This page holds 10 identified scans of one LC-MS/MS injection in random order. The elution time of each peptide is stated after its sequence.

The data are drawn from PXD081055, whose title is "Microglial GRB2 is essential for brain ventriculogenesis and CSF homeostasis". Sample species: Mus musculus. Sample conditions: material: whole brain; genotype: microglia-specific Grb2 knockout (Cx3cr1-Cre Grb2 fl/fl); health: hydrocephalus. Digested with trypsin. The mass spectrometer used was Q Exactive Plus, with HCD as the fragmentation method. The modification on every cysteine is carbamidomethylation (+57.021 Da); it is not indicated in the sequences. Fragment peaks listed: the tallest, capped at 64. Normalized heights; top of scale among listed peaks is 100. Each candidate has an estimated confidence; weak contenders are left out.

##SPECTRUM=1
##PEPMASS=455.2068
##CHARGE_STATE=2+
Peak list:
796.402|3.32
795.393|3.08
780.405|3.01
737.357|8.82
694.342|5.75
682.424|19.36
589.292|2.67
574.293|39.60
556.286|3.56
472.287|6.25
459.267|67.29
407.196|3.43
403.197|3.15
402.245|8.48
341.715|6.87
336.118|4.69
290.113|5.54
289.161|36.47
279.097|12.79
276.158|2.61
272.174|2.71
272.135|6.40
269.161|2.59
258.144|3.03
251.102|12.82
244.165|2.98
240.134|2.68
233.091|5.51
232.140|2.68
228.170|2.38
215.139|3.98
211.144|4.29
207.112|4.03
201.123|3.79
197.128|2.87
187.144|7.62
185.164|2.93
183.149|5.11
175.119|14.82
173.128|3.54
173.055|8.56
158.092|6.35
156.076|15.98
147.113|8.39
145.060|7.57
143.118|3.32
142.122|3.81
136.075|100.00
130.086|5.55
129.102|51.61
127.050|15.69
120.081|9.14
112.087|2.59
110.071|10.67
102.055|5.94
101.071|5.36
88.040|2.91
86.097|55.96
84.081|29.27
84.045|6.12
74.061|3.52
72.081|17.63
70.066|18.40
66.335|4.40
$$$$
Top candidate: GDYDGIGGR
Match confidence: 99%
Assignments: {"y1+": 175.119, "y2+": 232.140, "y3+": 289.161, "y4+": 402.245, "y5+": 459.267, "y6+": 574.293, "y7+": 737.357, "b2+": 173.055, "b3+": 336.118, "y1-NH3+": 158.092, "y3-NH3+": 272.135, "y6-H2O+": 556.286, "a2+": 145.060, "internal DY-CO": 251.102, "internal DY": 279.097, "immonium L/I": 86.097, "immonium D": 88.040, "immonium R-NH3": 112.087, "immonium Y": 136.075}
RT: 28.9 min

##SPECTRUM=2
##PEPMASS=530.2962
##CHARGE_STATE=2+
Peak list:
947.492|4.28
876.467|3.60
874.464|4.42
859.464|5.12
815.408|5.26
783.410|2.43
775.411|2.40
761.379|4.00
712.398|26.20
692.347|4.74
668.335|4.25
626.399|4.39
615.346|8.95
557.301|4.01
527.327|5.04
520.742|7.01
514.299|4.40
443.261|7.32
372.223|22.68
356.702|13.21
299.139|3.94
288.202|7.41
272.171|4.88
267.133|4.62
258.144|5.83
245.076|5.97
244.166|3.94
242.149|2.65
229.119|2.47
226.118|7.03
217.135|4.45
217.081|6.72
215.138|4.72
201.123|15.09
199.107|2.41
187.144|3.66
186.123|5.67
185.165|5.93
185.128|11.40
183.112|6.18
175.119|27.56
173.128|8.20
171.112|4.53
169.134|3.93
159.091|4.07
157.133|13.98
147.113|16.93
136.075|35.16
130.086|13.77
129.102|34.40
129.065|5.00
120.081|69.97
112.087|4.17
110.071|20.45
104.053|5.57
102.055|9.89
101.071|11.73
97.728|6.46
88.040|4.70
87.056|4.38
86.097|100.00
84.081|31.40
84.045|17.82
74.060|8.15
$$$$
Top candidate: ISFPTAAPQK
Match confidence: 99%
Assignments: {"y1+": 147.113, "y3+": 372.223, "y4+": 443.261, "y5+": 514.299, "y6+": 615.346, "y7+": 712.398, "y7++": 356.702, "y8+": 859.464, "b2+": 201.123, "y1-H2O+": 129.102, "y1-NH3+": 130.086, "y2-NH3+": 258.144, "b2-H2O+": 183.112, "a2+": 173.128, "internal PT-CO": 171.112, "internal PT": 199.107, "internal PQ": 226.118, "immonium T": 74.060, "immonium Q-NH3": 84.045, "immonium K-NH3": 84.081, "immonium L/I": 86.097, "immonium Q": 101.071, "immonium F": 120.081}
RT: 65.7 min

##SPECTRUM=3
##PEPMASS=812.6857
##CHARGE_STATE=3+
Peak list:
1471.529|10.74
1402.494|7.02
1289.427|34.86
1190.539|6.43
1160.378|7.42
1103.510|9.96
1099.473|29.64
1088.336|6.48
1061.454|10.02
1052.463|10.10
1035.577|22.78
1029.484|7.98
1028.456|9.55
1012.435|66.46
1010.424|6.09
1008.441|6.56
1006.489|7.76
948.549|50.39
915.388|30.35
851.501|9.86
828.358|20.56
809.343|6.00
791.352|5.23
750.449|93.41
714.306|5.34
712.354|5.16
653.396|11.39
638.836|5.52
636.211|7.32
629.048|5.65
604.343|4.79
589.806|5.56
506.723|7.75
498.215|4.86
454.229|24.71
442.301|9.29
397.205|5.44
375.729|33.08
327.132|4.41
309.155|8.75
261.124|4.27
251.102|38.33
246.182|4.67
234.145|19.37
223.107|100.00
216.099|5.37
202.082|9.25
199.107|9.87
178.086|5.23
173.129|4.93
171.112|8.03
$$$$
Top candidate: SYIGSNHSSLGSM[Oxidation]SPSNMEGYSK
Match confidence: 99%
Assignments: {"y2+": 234.145, "y3+": 397.205, "y3++": 199.107, "y4+": 454.229, "y6+": 714.306, "y7+": 828.358, "y8+": 915.388, "y9+": 1012.435, "y9++": 506.723, "y10+": 1099.473, "b2+": 251.102, "b11+": 1103.510, "b12+": 1190.539, "y9-NH3++": 498.215, "a2+": 223.107, "p-CH4SO+++": 791.352, "internal IG": 171.112}
Likely also present: SNSQCDSHDEEISPTPPNPVVK, 3+, precursor 813.04. Ions: b2+ 202.082, y2+ 246.182, y4+ 442.301, y6+ 653.396, y7+ 750.449, y8+ 851.501, y9+ 948.549, y10+ 1035.577, b11+ 1289.427
RT: 61.7 min

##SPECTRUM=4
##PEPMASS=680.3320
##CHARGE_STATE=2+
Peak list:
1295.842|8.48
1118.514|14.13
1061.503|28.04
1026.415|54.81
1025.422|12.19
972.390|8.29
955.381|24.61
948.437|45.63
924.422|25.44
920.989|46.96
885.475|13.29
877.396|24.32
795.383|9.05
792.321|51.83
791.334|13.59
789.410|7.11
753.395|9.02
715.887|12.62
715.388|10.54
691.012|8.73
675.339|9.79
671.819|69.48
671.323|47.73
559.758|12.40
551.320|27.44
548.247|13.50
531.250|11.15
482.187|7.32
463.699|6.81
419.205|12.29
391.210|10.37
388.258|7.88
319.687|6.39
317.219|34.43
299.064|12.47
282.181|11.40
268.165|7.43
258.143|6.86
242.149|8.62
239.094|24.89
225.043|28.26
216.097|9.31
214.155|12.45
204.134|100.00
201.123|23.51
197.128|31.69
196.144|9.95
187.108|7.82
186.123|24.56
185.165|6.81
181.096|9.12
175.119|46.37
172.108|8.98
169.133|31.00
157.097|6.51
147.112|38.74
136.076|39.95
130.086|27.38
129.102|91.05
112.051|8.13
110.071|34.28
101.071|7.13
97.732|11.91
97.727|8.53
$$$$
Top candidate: QLGHEEDYALGK
Match confidence: 99%
Assignments: {"y1+": 147.112, "y2+": 204.134, "y3+": 317.219, "y4+": 388.258, "y5+": 551.320, "y7+": 795.383, "y8+": 924.422, "y9+": 1061.503, "y9++": 531.250, "y10+": 1118.514, "y10++": 559.758, "b2+": 242.149, "b8+": 972.390, "y1-H2O+": 129.102, "y1-NH3+": 130.086, "y2-H2O+": 186.123, "y2-NH3+": 187.108, "b4-NH3+": 419.205, "b5-NH3+": 548.247, "b7-H2O+": 791.334, "b7-NH3+": 792.321, "b8-NH3+": 955.381, "b9-H2O+": 1025.422, "b9-NH3+": 1026.415, "a1+": 101.071, "a2+": 214.155, "p-H2O++": 671.323, "p-NH3++": 671.819, "immonium H": 110.071, "immonium Y": 136.076}
RT: 39.6 min

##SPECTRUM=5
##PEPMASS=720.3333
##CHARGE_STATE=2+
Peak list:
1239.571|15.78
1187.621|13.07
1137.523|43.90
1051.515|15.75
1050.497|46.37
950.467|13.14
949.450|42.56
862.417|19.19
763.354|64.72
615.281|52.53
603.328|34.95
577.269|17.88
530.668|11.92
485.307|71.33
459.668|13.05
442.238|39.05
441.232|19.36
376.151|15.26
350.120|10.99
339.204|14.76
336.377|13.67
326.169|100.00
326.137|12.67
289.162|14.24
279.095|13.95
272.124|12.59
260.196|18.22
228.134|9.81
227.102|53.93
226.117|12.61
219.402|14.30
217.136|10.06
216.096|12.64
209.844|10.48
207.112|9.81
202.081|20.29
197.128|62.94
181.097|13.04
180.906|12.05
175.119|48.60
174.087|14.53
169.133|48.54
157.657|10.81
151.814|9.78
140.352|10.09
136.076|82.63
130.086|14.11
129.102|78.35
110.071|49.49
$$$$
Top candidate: NSTSTSVCPSPFR
Match confidence: 99%
Assignments: {"y1+": 175.119, "y5+": 603.328, "y6+": 763.354, "y7+": 862.417, "y8+": 949.450, "y9+": 1050.497, "y10+": 1137.523, "b2+": 202.081, "a2+": 174.087}
RT: 52.9 min

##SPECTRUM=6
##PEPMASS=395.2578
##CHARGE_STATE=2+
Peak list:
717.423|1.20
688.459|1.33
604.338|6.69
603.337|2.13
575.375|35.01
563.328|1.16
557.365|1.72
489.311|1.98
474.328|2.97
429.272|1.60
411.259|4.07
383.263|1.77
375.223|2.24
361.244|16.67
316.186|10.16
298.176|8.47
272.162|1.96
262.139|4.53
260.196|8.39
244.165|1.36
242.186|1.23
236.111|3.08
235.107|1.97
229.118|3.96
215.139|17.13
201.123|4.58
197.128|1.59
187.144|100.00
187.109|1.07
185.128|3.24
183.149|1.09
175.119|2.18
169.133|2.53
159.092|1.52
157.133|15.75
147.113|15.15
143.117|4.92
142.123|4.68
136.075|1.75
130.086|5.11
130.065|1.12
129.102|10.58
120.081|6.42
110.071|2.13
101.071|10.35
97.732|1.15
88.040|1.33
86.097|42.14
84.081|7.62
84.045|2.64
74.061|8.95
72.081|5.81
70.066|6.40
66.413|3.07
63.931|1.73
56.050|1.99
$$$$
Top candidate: TITITLK
Match confidence: 99%
Assignments: {"y1+": 147.113, "y2+": 260.196, "y3+": 361.244, "y4+": 474.328, "y5+": 575.375, "y6+": 688.459, "b2+": 215.139, "b3+": 316.186, "b4+": 429.272, "y1-H2O+": 129.102, "y1-NH3+": 130.086, "y2-H2O+": 242.186, "y5-H2O+": 557.365, "b2-H2O+": 197.128, "b3-H2O+": 298.176, "b4-H2O+": 411.259, "a1+": 74.061, "a2+": 187.144, "immonium K-NH3": 84.081, "immonium L/I": 86.097}
RT: 73.1 min

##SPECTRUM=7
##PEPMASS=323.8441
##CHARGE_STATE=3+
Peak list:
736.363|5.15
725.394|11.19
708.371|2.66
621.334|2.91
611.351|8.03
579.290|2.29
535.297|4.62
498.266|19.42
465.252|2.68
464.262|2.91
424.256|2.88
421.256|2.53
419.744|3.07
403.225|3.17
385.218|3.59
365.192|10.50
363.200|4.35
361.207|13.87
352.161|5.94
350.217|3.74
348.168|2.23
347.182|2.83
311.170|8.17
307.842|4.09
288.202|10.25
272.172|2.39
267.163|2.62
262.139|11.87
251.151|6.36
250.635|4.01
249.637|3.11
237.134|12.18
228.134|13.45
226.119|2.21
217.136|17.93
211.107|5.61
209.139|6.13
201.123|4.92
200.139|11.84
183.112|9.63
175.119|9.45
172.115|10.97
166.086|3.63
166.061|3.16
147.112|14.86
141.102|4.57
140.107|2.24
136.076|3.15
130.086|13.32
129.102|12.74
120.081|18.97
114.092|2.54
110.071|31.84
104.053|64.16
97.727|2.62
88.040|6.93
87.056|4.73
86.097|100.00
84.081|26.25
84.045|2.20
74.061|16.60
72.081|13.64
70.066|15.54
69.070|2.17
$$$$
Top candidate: MLNIHVDK
Match confidence: 99%
Assignments: {"y1+": 147.112, "y1++": 74.061, "y2+": 262.139, "y3+": 361.207, "y4+": 498.266, "y4++": 249.637, "y5+": 611.351, "y6+": 725.394, "y6++": 363.200, "y7++": 419.744, "y1-H2O+": 129.102, "y1-NH3+": 130.086, "y6-NH3+": 708.371, "a2+": 217.136, "internal LN-CO": 200.139, "internal HV-CO": 209.139, "internal LN": 228.134, "internal HV": 237.134, "internal IH": 251.151, "internal IHV": 350.217, "internal HVD": 352.161, "internal NIH": 365.192, "internal NIHV": 464.262, "immonium V": 72.081, "immonium K-NH3": 84.081, "immonium L/I": 86.097, "immonium N": 87.056, "immonium D": 88.040, "immonium M": 104.053, "immonium H": 110.071}
RT: 49.4 min

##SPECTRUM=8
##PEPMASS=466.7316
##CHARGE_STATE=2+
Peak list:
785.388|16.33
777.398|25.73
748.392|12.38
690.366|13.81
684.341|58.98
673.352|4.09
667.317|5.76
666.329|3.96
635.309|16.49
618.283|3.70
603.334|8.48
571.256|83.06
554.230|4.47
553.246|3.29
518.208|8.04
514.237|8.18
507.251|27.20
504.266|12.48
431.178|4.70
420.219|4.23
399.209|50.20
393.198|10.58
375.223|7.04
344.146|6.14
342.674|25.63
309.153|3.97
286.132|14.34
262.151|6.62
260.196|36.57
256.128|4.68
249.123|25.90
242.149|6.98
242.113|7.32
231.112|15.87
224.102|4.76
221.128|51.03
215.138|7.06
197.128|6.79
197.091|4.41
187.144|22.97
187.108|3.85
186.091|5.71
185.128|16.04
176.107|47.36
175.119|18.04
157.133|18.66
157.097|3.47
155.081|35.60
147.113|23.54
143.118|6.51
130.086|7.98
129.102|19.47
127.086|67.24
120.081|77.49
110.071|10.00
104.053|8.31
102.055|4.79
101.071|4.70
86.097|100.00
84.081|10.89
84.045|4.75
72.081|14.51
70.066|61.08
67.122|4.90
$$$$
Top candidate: FTIGDHSR
Match confidence: 99%
Assignments: {"y1+": 175.119, "y2+": 262.151, "y3+": 399.209, "y4+": 514.237, "y5+": 571.256, "y5++": 286.132, "y6+": 684.341, "y6++": 342.674, "y7+": 785.388, "y7++": 393.198, "b2+": 249.123, "y5-H2O+": 553.246, "y5-NH3+": 554.230, "y6-H2O+": 666.329, "y6-NH3+": 667.317, "b2-H2O+": 231.112, "a2+": 221.128, "internal TI-CO": 187.144, "internal TI-H2O": 197.128, "internal TI": 215.138, "immonium L/I": 86.097, "immonium H": 110.071, "immonium F": 120.081}
Likely also present: ALLQSSASR, 2+, precursor 466.76. Ions: b2+ 185.128, y4+ 420.219, y5+ 507.251, y6+ 635.309, y7+ 748.392
RT: 29.4 min

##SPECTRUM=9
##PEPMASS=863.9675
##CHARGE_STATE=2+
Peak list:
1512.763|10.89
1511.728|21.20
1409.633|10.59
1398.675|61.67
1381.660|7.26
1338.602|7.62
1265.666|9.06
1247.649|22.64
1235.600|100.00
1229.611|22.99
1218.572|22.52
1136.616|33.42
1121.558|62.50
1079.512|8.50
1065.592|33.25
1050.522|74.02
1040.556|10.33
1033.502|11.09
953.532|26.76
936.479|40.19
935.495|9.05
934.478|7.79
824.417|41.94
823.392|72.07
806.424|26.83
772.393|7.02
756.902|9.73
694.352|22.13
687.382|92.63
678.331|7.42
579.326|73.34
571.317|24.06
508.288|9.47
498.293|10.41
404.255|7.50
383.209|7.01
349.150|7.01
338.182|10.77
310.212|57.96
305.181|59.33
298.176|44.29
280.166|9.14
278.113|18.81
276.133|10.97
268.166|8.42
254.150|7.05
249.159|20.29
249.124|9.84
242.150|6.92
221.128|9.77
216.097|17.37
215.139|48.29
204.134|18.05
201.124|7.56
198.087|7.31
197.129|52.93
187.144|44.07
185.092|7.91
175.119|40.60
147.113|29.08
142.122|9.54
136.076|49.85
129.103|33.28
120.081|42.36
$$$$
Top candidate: LTTFQALQHPWVTGK
Match confidence: 99%
Assignments: {"y1+": 147.113, "y2+": 204.134, "y3+": 305.181, "y4+": 404.255, "y6+": 687.382, "y9+": 1065.592, "y10+": 1136.616, "y13++": 756.902, "b2+": 215.139, "b9+": 1040.556, "y1-H2O+": 129.103, "y7-H2O+": 806.424, "y11-NH3+": 1247.649, "b2-H2O+": 197.129, "b3-H2O+": 298.176, "a2+": 187.144, "internal PWV": 383.209, "immonium F": 120.081}
RT: 102.9 min

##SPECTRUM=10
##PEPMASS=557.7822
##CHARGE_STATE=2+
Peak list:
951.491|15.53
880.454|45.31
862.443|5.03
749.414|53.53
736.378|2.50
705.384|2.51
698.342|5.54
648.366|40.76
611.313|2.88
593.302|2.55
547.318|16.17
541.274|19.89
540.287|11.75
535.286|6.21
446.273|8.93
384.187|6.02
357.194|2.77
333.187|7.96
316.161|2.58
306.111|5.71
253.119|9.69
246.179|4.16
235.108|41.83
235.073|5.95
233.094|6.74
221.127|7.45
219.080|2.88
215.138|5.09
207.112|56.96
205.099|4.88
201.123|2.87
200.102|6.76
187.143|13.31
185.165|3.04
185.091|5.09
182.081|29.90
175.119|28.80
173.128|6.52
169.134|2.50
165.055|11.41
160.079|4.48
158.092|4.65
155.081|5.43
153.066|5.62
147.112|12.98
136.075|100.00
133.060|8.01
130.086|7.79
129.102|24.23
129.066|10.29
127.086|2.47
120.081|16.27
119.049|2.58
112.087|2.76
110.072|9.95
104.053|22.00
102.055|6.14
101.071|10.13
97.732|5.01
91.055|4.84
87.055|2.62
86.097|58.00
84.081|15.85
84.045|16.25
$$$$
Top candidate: YAMTTTLSAR
Match confidence: 99%
Assignments: {"y1+": 175.119, "y3+": 333.187, "y4+": 446.273, "y5+": 547.318, "y6+": 648.366, "y7+": 749.414, "y8+": 880.454, "y9+": 951.491, "b2+": 235.108, "y1-NH3+": 158.092, "y3-NH3+": 316.161, "y8-H2O+": 862.443, "a2+": 207.112, "internal LS-CO": 173.128, "internal TL-CO": 187.143, "internal LS": 201.123, "internal MT-CO": 205.099, "internal TL": 215.138, "internal MT": 233.094, "immonium L/I": 86.097, "immonium M": 104.053, "immonium R-NH3": 112.087, "immonium Y": 136.075}
RT: 54.5 min